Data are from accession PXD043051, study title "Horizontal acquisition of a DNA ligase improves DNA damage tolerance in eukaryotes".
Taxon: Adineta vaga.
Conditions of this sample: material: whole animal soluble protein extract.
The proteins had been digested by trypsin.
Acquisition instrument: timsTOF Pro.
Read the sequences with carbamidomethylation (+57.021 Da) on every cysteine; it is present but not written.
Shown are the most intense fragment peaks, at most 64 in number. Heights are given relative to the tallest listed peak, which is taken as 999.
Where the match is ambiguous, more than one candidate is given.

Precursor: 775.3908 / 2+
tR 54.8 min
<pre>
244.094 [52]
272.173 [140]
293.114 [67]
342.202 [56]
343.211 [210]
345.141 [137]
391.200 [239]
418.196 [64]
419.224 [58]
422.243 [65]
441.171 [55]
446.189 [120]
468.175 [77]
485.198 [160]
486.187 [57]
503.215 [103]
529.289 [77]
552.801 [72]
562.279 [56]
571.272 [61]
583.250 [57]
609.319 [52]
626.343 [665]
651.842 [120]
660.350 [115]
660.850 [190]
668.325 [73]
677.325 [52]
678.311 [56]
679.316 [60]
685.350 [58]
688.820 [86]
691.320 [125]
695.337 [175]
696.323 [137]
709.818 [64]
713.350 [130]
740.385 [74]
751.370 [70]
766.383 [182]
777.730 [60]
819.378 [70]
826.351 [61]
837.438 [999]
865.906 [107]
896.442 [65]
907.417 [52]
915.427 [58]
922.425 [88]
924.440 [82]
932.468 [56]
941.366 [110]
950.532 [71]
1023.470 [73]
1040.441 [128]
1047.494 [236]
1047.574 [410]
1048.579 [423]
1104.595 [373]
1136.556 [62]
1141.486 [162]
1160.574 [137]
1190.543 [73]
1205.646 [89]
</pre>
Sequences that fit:
  TENTGPLPNPWAPR: 99%
Molecular formula: C69H104N20O21
Theoretical neutral mass: 1548.7685 Da
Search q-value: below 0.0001
Order taken from the database: T1-E2, P13-R14
Peak assignments:
<pre>
244.094 [52] [internal EN]
272.173 [140] [y2]
293.114 [67] [?]
342.202 [56] [?]
343.211 [210] [y3]
345.141 [137] [b3]
391.200 [239] [?]
418.196 [64] [a4]
419.224 [58] [y7++]
422.243 [65] [internal PLPN]
441.171 [55] [?]
446.189 [120] [b4]
468.175 [77] [?]
485.198 [160] [b5-H2O]
486.187 [57] [b5-NH3]
503.215 [103] [b5]
529.289 [77] [y4]
552.801 [72] [y10++]
562.279 [56] [?]
571.272 [61] [?]
583.250 [57] [?]
609.319 [52] [y5-NH3]
626.343 [665] [y5]
651.842 [120] [y12-NH3++]
660.350 [115] [y12++]
660.850 [190] [?]
668.325 [73] [?]
677.325 [52] [?]
678.311 [56] [?]
679.316 [60] [?]
685.350 [58] [a7]
688.820 [86] [?]
691.320 [125] [?]
695.337 [175] [b7-H2O]
696.323 [137] [b7-NH3]
709.818 [64] [?]
713.350 [130] [b7]
740.385 [74] [y6]
751.370 [70] [?]
766.383 [182] [parent-H2O++]
777.730 [60] [?]
819.378 [70] [?]
826.351 [61] [?]
837.438 [999] [y7]
865.906 [107] [?]
896.442 [65] [?]
907.417 [52] [b9-NH3]
915.427 [58] [?]
922.425 [88] [?]
924.440 [82] [b9]
932.468 [56] [?]
941.366 [110] [?]
950.532 [71] [y8]
1023.470 [73] [?]
1040.441 [128] [?]
1047.494 [236] [?]
1047.574 [410] [y9]
1048.579 [423] [y9 iso1]
1104.595 [373] [y10]
1136.556 [62] [?]
1141.486 [162] [?]
1160.574 [137] [?]
1190.543 [73] [b11-NH3]
1205.646 [89] [y11]
</pre>